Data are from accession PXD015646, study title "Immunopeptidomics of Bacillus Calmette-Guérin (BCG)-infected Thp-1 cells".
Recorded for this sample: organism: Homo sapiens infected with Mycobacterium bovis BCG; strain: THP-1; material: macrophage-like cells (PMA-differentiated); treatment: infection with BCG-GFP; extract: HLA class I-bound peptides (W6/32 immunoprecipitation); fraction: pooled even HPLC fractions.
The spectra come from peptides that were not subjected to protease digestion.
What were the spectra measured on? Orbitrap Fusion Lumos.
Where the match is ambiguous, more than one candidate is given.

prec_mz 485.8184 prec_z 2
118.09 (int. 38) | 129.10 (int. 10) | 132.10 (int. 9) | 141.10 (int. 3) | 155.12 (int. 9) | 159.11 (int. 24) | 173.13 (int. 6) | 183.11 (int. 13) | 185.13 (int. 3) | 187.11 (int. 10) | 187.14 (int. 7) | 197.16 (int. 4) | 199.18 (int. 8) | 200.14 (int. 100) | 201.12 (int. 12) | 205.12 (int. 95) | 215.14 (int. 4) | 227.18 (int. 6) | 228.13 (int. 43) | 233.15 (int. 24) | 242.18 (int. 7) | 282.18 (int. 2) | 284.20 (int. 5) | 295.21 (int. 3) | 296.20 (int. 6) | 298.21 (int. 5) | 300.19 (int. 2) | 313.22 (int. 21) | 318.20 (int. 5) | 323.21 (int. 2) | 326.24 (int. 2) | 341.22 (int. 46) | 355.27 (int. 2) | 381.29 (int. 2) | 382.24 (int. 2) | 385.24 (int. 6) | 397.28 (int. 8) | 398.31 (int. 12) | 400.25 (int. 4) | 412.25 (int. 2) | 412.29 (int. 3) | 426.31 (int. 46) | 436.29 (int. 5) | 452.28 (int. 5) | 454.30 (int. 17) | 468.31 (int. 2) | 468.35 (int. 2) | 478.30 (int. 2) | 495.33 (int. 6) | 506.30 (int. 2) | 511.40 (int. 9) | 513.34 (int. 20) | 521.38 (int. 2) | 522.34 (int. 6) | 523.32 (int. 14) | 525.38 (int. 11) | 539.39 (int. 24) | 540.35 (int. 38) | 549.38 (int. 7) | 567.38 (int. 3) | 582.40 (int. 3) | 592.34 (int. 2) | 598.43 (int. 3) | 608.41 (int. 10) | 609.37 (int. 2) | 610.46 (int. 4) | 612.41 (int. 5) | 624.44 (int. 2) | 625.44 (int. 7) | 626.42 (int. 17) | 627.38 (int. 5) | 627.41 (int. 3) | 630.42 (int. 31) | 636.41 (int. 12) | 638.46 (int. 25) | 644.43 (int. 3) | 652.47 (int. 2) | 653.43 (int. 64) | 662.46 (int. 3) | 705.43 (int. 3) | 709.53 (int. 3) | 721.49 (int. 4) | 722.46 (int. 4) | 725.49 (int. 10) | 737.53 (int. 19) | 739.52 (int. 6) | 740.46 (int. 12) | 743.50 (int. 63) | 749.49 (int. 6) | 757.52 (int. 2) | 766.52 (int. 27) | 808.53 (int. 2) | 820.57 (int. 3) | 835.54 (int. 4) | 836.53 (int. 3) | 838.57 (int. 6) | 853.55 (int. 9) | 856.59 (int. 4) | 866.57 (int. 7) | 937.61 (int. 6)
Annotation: 118.09 -> y1+; 205.12 -> y2+; 318.20 -> y3+; 630.42 -> y6+; 743.50 -> y7+; 856.59 -> y8+; 228.13 -> b2+; 341.22 -> b3+; 540.35 -> b5+; 653.43 -> b6+; 766.52 -> b7+; 853.55 -> b8+; 187.11 -> y2-H2O+; 300.19 -> y3-H2O+; 612.41 -> y6-H2O+; 725.49 -> y7-H2O+; 838.57 -> y8-H2O+; 323.21 -> b3-H2O+; 452.28 -> b4-NH3+; 522.34 -> b5-H2O+; 523.32 -> b5-NH3+; 636.41 -> b6-NH3+; 749.49 -> b7-NH3+; 835.54 -> b8-H2O+; 200.14 -> a2+; 313.22 -> a3+; 625.44 -> a6+; 173.13 -> int(LS-CO); 183.11 -> int(LS-H2O); 185.13 -> int(AI); 199.18 -> int(LI-CO); 201.12 -> int(LS); 227.18 -> int(LI); 242.18 -> int(IK); 298.21 -> int(AIL); 355.27 -> int(LIK); 385.24 -> int(AILS); 426.31 -> int(LIKA)
ID: NLIKAILSV
ID confidence: 99%
Next best: -
Modified residues: none
Formula: C45H83N11O12
Calculated monoisotopic mass: 969.6223 Da
Matched intensity: 65%
Backbone bonds with an ion: 7 of 8
Observed mass: 969.622 Da
Residues whose order the peaks leave open: K4-A5